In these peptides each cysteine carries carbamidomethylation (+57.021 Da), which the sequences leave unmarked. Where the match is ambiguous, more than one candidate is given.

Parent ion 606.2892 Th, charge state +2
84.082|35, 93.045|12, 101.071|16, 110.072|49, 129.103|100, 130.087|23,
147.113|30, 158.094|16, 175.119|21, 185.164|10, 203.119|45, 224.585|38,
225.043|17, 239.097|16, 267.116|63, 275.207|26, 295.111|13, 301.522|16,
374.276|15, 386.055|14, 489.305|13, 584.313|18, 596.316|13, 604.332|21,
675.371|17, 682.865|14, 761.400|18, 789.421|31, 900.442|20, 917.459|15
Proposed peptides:
- M(ox)FQNADDVKK, confident, 99%
Modified residues: oxidation on M1 | Calculated mass: 1210.5652 Da | Error: -1.1 ppm | Explained intensity: 58% | Cleavages seen: 8 of 9 | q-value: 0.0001 | Stretches of unproven order: M1-F2
Assignments:
147.113  y1
275.207  y2
374.276  y3
489.305  y4
604.332  y5
675.371  y6
789.421  y7
917.459  y8
295.111  b2
129.103  y1-H2O
130.087  y1-NH3
900.442  y8-NH3
267.116  a2
84.082  immonium K-NH3
101.071  immonium Q

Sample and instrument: The origin of the sample is Streptomyces peucetius subsp. caesius. Proteins were subjected to digestion with trypsin. Data were collected with HCD fragmentation on Q Exactive HF.